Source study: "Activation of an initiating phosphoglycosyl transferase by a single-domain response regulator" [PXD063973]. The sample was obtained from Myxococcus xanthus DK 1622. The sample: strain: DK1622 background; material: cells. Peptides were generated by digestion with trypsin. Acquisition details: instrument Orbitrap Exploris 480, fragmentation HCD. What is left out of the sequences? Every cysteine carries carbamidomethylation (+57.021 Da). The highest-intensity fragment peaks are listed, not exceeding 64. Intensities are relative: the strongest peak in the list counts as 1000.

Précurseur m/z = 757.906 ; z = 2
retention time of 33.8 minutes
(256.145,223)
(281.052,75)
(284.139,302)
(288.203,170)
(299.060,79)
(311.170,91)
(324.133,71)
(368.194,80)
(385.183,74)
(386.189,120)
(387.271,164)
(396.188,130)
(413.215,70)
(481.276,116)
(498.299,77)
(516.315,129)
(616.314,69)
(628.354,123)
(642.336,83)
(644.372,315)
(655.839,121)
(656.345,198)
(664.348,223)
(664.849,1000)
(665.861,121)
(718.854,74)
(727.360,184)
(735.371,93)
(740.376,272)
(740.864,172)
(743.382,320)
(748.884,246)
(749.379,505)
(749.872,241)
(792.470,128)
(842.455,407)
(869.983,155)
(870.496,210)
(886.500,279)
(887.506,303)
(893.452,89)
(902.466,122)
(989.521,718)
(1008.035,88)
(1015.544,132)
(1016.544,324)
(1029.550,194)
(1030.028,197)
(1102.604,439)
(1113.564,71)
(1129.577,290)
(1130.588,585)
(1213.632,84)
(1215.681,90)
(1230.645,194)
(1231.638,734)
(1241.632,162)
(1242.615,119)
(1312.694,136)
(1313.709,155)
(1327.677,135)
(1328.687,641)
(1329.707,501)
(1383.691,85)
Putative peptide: GQGGLLFVTRPWPS
Estimated confidence: 99%
Formula: C71H107N19O18
Calculated mass: 1513.8041 Da
Matched intensity: 17%
Bond coverage: 6 of 13
Peak identities: 989.521: y8, 1102.604: y9, 842.455: y7, 743.382: y6, 656.345: b7-NH3, 396.188: b5-NH3, 1215.681: y10, 642.336: y5, 413.215: b5